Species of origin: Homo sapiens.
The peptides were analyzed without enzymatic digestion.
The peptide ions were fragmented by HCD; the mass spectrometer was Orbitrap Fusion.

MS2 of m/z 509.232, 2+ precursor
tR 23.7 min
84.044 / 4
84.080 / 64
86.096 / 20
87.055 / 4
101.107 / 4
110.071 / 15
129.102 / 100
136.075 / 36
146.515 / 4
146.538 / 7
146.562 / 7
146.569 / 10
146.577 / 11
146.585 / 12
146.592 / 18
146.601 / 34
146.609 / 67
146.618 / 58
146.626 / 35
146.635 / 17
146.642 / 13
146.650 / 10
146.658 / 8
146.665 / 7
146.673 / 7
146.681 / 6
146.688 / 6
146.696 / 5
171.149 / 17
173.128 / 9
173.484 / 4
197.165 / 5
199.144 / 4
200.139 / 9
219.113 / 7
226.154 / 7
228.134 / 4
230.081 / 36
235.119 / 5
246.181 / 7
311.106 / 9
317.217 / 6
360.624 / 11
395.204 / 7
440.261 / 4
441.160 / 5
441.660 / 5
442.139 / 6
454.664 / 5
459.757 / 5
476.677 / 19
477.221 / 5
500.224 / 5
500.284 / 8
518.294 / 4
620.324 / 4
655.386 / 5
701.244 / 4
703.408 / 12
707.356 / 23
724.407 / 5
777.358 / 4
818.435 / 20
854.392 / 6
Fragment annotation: 246.18 y2 | 317.22 y3 | 620.32 y6 | 707.36 y7 | 854.39 y8 | 311.11 b2 | 701.24 b6 | 500.22 p-H2O²⁺ | 84.08 imm. K-NH3 | 101.11 imm. K | 136.08 imm. Y
Matches: {"YM[+15.9949]SSTDAKV": "good"}
Calculated monoisotopic mass: 1016.4485 Da; Matched intensity: 19%